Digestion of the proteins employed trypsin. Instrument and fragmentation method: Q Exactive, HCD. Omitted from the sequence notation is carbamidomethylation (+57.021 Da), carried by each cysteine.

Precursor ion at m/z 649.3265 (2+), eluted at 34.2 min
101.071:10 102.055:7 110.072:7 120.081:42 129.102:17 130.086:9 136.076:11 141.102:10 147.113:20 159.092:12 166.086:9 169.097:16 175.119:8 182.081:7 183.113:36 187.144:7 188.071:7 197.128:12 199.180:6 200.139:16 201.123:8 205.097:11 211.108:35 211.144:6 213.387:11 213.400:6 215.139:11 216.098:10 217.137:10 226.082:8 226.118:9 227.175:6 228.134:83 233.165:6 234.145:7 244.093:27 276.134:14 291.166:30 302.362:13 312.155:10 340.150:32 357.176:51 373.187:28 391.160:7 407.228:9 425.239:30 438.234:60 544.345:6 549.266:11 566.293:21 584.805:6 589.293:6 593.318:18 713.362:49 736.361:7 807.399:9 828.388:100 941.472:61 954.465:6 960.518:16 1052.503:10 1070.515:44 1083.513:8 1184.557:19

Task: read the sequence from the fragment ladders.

The 2+ precursor ion, m/z 649.3265, has neutral mass 1296.638 Da.

We read the y series from the C-terminus, starting from water plus a proton (19.018):
y1 147.113: +128.095 = K
y2 234.145: +87.032 = S
y3 291.166: +57.021 = G
y4 438.234: +147.068 = F
y5 566.293: +128.059 = Q
y6 713.362: +147.069 = F
y7 828.388: +115.026 = D
y8 941.472: +113.084 = L/I
y9 1070.515: +129.043 = E
y10 1184.557: +114.042 = N
From the final y ion to the whole peptide (MH+): 113.09 = L/I

b-ion series, N-terminus onward, starting at 1.007 (a proton):
b2 228.134: +227.127 = a mass that would fit A + R, or L/I + N, or Q + V
b3 357.176: +129.042 = E

Peptide match LNELDFQFGSK; calc. mass 1296.635 Da. The mass differences alone cannot distinguish L from I.

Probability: 0.99
Identified fragments: [(828.39, "y7"), (228.13, "b2"), (941.47, "y8"), (438.23, "y4"), (357.18, "b3"), (713.36, "y6"), (1070.52, "y9"), (120.08, "immonium F"), (211.11, "b2-NH3"), (340.15, "b3-NH3"), (291.17, "y3"), (244.09, "int NE"), (566.29, "y5"), (147.11, "y1"), (1184.56, "y10"), (129.10, "y1-H2O"), (200.14, "a2"), (276.13, "int FQ"), (549.27, "y5-NH3"), (205.10, "int FG"), (216.10, "int NE-CO"), (1052.50, "y9-H2O"), (101.07, "immonium Q"), (130.09, "y1-NH3"), (226.08, "int NE-H2O"), (102.06, "immonium E"), (391.16, "int DFQ"), (234.15, "y2")]